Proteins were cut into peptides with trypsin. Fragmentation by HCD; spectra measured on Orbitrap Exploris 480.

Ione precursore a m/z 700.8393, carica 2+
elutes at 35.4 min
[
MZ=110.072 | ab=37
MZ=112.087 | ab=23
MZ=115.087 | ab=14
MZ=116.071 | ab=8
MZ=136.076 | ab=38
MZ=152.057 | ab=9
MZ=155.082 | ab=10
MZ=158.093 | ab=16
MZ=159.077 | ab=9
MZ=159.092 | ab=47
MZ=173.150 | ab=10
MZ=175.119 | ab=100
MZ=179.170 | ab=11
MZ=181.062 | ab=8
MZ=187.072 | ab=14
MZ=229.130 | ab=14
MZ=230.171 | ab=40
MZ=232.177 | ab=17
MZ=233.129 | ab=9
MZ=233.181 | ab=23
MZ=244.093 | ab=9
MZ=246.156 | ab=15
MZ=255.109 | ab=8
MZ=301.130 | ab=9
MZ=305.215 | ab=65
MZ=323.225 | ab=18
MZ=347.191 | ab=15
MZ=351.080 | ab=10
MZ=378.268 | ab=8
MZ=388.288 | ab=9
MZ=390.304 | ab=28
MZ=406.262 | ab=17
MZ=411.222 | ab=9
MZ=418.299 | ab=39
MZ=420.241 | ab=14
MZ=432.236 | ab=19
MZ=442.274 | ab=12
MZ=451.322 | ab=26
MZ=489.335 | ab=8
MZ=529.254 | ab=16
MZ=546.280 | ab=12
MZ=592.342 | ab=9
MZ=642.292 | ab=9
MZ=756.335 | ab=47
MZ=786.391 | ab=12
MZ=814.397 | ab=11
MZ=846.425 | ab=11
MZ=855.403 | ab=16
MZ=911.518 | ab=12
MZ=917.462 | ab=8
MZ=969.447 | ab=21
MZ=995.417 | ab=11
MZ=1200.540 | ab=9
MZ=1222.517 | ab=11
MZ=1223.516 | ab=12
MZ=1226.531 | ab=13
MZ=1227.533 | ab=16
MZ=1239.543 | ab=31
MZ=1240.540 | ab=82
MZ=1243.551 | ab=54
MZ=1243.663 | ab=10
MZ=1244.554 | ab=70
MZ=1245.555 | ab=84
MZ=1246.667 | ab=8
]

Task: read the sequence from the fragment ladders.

The neutral mass calculated from the precursor m/z 700.8393 and charge 2+ is 1399.664 Da.

y series | from C-terminus | start H2O + H+ (19.018):
y1 175.119: +156.101 = R
y2 246.156: +71.037 = A
y3 432.236: +186.080 = W
y4 546.280: +114.044 = N
y? 846.425: +300.145 = a gap (residues unknown)
y? 995.417: +148.992 = C(+45.99)
Last y -> MH+ (whole peptide): 405.25 = T with the terminal +304.21

We read the b series from the N-terminus, starting from a proton (1.007):
b1 406.262: +405.255 = T with the terminal +304.21
b3 642.292: +236.030 = maybe C(+45.99) + S; order not shown
b4 756.335: +114.043 = N
b5 855.403: +99.068 = V
b6 969.447: +114.044 = N
Subtract the last b ion from the whole peptide (MH+, less water): 413.21 = a gap (residues unknown)

b 642.292 plus y 846.425 differs from the neutral mass plus two protons by 87.04 = S

Calculated mass 1399.666 Da; matched peptide [TMTpro]-TC[Methylthio]SNVNWAR.

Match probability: 0.99
Labelled peaks: imm R-NH3 (112.087), y1-NH3 (158.093), imm W (159.092), y1 (175.119), y2-NH3 (229.130), y2 (246.156), tag ion (305.215), int(C[Methylthio]SN) (351.080), a1 (378.268), b1 (406.262), y3 (432.236), y4-NH3 (529.254), y4 (546.280), b3 (642.292), b4 (756.335), y7 (846.425), b5 (855.403), b6 (969.447), y8 (995.417)